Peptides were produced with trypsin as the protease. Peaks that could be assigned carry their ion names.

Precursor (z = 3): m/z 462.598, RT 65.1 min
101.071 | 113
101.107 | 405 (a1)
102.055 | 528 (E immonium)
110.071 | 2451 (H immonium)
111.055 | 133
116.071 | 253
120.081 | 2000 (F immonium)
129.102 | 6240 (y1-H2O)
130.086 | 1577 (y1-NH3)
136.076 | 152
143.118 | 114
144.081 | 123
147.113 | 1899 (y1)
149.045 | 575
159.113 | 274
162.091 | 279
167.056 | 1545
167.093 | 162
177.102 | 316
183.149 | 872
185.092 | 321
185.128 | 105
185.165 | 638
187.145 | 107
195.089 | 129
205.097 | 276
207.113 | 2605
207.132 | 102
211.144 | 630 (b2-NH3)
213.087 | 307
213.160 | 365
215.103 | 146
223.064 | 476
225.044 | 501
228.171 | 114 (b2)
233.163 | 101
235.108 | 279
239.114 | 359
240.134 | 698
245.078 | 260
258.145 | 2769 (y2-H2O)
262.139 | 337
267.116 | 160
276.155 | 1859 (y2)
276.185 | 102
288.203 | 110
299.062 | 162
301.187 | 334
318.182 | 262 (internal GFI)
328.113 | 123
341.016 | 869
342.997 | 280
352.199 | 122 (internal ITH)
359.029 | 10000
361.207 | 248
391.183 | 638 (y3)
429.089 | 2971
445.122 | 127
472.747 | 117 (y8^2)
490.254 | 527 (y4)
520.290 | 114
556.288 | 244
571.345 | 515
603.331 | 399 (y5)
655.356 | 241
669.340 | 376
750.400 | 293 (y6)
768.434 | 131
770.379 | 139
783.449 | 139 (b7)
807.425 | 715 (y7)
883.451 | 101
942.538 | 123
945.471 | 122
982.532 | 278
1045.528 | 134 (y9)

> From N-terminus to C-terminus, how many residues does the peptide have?
Peptide length = 12 residues.

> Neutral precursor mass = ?
A neutral mass of 1384.772 Da follows from (m/z − 1.00728) × 3.

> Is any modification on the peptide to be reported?
No modification to report.

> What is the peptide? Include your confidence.
KVITHGFIVDEK
Assignment confidence: firm, 99%

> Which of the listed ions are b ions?
b2 and b7.

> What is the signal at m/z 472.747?
At m/z 472.747: y8^2, corresponding to the last 8 residues (HGFIVDEK), charge 2+.

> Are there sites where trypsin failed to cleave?
Yes, 1: after K1.